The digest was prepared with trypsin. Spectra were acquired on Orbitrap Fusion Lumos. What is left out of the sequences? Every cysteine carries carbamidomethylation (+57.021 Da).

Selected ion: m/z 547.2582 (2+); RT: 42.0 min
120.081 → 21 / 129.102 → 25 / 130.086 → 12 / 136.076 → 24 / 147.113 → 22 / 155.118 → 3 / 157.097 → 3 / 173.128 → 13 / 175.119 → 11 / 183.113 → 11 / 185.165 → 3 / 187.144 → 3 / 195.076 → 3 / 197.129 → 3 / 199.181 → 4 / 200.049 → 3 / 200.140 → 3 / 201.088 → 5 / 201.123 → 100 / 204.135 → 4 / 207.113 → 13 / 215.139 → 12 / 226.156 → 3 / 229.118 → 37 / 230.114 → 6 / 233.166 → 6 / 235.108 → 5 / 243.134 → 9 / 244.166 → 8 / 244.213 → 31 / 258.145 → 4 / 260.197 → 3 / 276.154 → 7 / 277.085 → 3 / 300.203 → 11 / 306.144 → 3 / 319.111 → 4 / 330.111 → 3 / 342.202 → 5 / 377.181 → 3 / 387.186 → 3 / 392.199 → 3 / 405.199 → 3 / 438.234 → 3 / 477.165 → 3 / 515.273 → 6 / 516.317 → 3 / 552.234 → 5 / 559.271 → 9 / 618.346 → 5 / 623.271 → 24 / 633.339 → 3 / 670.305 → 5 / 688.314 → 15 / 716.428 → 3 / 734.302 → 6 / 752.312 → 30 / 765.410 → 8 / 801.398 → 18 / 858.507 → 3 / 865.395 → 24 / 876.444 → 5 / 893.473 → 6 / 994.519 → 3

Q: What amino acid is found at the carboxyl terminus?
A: That is lysine (K).

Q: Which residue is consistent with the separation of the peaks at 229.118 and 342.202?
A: That is a gap of 113.084, so it matches leucine or isoleucine (L/I) (residue mass 113.084).

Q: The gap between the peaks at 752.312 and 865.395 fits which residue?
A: The spacing comes out at 113.083. That corresponds to leucine or isoleucine (L/I), residue mass 113.084.

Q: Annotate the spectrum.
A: y1-H2O 129.10 | y1-NH3 130.09 | y1 147.11 | int(EA) 201.09 | a2 201.12 | int(LE-CO) 215.14 | b2 229.12 | int(LE) 243.13 | y2-H2O 258.15 | y2 276.15 | int(M(ox)E) 277.09 | b3 342.20 | y3-H2O 387.19 | y3 405.20 | int(EAM(ox)E) 477.17 | y4 552.23 | y5-CH4SO 559.27 | y5 623.27 | y6-CH4SO 688.31 | y6-H2O 734.30 | y6 752.31 | y7-CH4SO 801.40 | y7 865.40

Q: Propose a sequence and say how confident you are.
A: DLLEAM(ox)EEK, 0.99